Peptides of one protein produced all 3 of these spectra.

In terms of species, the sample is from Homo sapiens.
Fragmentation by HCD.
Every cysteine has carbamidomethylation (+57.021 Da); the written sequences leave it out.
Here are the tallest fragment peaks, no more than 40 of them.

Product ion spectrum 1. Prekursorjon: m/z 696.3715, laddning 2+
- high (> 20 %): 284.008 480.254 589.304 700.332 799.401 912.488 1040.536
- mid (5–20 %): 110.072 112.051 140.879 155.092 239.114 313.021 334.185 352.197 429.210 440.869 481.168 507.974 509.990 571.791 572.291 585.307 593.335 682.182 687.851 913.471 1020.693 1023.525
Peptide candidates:
  ITHQIVDRPGQQ, probability 99%
Labelled peaks:
110.072 → imm H
239.114 → internal-TH
334.185 → b3-H2O
352.197 → b3
429.210 → y4
480.254 → b4
585.307 → y5
589.304 → y10 2+
593.335 → b5
687.851 → prec-NH3 2+
700.332 → y6
799.401 → y7
912.488 → y8
1023.525 → y9-NH3
1040.536 → y9

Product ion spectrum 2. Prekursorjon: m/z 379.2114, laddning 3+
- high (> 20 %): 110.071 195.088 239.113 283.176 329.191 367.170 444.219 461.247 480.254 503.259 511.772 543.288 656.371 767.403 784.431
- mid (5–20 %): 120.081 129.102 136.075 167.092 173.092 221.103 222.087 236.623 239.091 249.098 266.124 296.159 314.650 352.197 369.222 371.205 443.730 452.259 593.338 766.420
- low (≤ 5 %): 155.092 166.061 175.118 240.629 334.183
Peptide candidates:
  ITHQIVDRPG, probability 99%
Labelled peaks:
110.071 → imm H
173.092 → y2
221.103 → internal-TH-H2O
239.113 → internal-TH
240.629 → b4 2+
266.124 → internal-HQ
329.191 → y3
334.183 → b3-H2O
352.197 → b3
367.170 → internal-THQ
371.205 → internal-VDR
444.219 → y4
452.259 → a4
461.247 → y8 2+
480.254 → b4
503.259 → y9-NH3 2+
511.772 → y9 2+
543.288 → y5
593.338 → b5
656.371 → y6
766.420 → y7-H2O
767.403 → y7-NH3
784.431 → y7

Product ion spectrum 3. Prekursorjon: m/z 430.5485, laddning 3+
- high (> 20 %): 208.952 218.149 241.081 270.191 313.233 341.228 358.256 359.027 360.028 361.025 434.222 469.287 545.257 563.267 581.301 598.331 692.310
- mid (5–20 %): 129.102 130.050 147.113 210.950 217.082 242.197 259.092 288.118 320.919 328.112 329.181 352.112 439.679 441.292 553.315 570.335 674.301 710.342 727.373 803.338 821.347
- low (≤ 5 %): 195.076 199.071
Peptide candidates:
  RLAQEEESEAK, probability 99%
Labelled peaks:
129.102 → y1-H2O
147.113 → y1
199.071 → internal-ES-H2O
217.082 → internal-ES
218.149 → y2
241.081 → internal-EE-H2O
242.197 → a2
259.092 → internal-EE
270.191 → b2
288.118 → internal-SEA
313.233 → a3
329.181 → y3-H2O
341.228 → b3
434.222 → y4
441.292 → a4
469.287 → b4
545.257 → y5-H2O
563.267 → y5
570.335 → a5
581.301 → b5-NH3
598.331 → b5
674.301 → y6-H2O
692.310 → y6
710.342 → b6-NH3
727.373 → b6
803.338 → y7-H2O
821.347 → y7

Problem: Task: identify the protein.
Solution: Pescadillo homolog (PES1, O00541).

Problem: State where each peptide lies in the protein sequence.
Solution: ITHQIVDRPG (373-382), ITHQIVDRPGQQ (373-384), RLAQEEESEAK (523-533).

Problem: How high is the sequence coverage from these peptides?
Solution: Covered: 23 of 588 residues = 4%.